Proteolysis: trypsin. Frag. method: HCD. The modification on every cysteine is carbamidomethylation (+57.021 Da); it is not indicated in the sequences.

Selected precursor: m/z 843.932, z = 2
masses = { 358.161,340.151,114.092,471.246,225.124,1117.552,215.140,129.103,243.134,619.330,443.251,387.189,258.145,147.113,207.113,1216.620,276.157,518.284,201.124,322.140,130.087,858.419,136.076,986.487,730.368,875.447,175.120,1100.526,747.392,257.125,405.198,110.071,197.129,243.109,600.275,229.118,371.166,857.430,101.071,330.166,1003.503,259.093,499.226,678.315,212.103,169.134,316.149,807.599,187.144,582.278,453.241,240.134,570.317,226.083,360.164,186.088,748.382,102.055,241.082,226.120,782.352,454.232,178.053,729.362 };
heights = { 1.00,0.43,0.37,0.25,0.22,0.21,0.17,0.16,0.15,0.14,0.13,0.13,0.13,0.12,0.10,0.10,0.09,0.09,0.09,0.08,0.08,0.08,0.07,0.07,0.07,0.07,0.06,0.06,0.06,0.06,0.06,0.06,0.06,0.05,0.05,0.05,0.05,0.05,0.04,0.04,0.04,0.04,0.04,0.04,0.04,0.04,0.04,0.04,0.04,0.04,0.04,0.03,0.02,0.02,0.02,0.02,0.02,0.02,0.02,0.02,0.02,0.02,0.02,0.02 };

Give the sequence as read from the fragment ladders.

The precursor appears at m/z 843.932 with charge 2+; its neutral mass is 1685.849 Da.

Starting from water plus a proton (19.018), the y series reads from the C-terminus:
y1 147.113: +128.095 = K
y2 276.157: +129.044 = E
y3 405.198: +129.041 = E
y4 518.284: +113.086 = L/I
y5 619.330: +101.046 = T
y6 747.392: +128.062 = Q
y7 875.447: +128.055 = Q
y8 1003.503: +128.056 = Q
y9 1117.552: +114.049 = N
y10 1216.620: +99.068 = V
The whole peptide (MH+) lies 470.24 above the last y ion, matching an unresolved gap

Starting from a proton (1.007), the b series reads from the N-terminus:
b2 243.134: +242.127 = a gap (could be E + L/I, or K + N, in either order)
b3 358.161: +115.027 = D
b4 471.246: +113.085 = L/I
b5 570.317: +99.071 = V

That gives <242.127>DLVNQQQTLEEK; these steps do not settle the rest. Each L may be isoleucine.

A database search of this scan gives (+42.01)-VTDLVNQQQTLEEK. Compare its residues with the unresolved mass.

The gap of 242.127 is (+42.01)-VT, calculated 242.127.
Its calculated mass is 1685.847 Da, and the precursor gives 1685.849.

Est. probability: 99%
Interpreted peaks:
mz,ion
101.071,imm(Q)
102.055,imm(E)
114.092,a1
129.103,y1-H2O
130.087,y1-NH3
147.113,y1
201.124,int DL-CO
215.140,a2
225.124,b2-H2O
229.118,int DL
241.082,int EE-H2O
243.109,int NQ
243.134,b2
257.125,int QQ
258.145,y2-H2O
259.093,int EE
276.157,y2
330.166,a3
340.151,b3-H2O
358.161,b3
371.166,int NQQ
387.189,y3-H2O
405.198,y3
443.251,a4
471.246,b4
499.226,int NQQQ
518.284,y4
570.317,b5
619.330,y5
730.368,y6-NH3
747.392,y6
857.430,y7-H2O
858.419,y7-NH3
875.447,y7
986.487,y8-NH3
1003.503,y8
1100.526,y9-NH3
1117.552,y9
1216.620,y10